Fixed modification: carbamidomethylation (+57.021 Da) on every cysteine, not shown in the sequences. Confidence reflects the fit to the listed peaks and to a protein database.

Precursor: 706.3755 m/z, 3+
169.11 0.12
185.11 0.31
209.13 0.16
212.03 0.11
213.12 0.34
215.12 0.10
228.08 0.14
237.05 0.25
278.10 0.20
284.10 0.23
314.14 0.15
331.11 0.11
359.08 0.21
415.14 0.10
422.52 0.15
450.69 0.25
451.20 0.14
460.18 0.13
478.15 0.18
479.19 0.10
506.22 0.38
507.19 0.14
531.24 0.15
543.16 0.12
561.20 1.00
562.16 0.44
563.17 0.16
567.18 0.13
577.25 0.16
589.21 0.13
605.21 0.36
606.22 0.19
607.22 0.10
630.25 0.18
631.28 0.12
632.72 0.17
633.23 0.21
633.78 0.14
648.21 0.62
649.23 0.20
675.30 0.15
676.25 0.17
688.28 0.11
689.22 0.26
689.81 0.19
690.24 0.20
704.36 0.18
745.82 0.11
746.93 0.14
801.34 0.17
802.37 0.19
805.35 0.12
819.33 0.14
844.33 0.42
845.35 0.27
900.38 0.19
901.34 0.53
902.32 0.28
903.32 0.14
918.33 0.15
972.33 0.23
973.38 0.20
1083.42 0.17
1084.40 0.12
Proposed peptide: VLTPGGFFVVQAGPVSPGEMK, 99%
Modified residues: none
Elemental formula: C98H153N23O27S
Monoisotopic mass: 2116.1027 Da
Error: +0.9 ppm
Explained intensity: 44%
Bond coverage: 10 of 20
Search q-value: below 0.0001
Source protein: Polyamine aminopropyltransferase (speE, Q117N7)
Precursor neutral mass: 2116.105 Da
Fragment ions:
185.11,a2
213.12,b2
278.10,y2
314.14,b3
543.16,y5-H2O
561.20,y5
562.16,y5 13C
630.25,y6-H2O
648.21,y6
649.23,y6 13C
801.34,b8-H2O
819.33,b8
844.33,y8
845.35,y8 13C
900.38,b9-H2O
901.34,y9
918.33,b9
972.33,y10
1083.42,y11-NH3
1084.40,y11-NH3 13C

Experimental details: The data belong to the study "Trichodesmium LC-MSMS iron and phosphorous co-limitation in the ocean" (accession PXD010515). Species of origin: Trichodesmium erythraeum IMS101. Experimental condition: strain: IMS101. Protease: trypsin. Run on Orbitrap Fusion. Fragments were measured at unit resolution, so match them within 0.5 m/z.